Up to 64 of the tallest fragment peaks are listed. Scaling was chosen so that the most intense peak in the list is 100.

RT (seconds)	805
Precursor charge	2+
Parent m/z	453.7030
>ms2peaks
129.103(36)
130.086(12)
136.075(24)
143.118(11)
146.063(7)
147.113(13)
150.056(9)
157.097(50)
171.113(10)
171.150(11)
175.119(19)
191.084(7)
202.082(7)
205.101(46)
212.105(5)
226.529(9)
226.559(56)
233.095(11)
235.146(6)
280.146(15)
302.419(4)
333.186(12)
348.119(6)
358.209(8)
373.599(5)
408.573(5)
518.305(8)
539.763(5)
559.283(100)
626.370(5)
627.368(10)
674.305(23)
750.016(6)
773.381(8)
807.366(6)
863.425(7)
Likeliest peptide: TMDPETGR, 90%
Mods: none
Formula: C35H59N11O15S
Source protein: Mitochondrial aspartate-glutamate transporter AGC1 (FOMPIDRAFT_1022455, S8FQH4)
Residues: 443-450
Observed mass: 905.391 Da
Order not shown by the fragments: T1-M2, P4-E5, T6-G7
Fragment ions:
y5+ 559.283
a2+ 205.101
y6+ 674.305
y1+ 175.119
y5++ 280.146
y3+ 333.186
b2+ 233.095
b3+ 348.119

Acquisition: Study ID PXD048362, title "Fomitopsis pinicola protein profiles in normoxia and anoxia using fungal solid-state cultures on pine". The biological source of the sample is Fomitopsis pinicola. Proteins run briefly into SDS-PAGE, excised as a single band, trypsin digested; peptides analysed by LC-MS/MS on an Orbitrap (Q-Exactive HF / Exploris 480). Peptides were generated by digestion with trypsin. Measurements were performed with Orbitrap Exploris 480 as the instrument.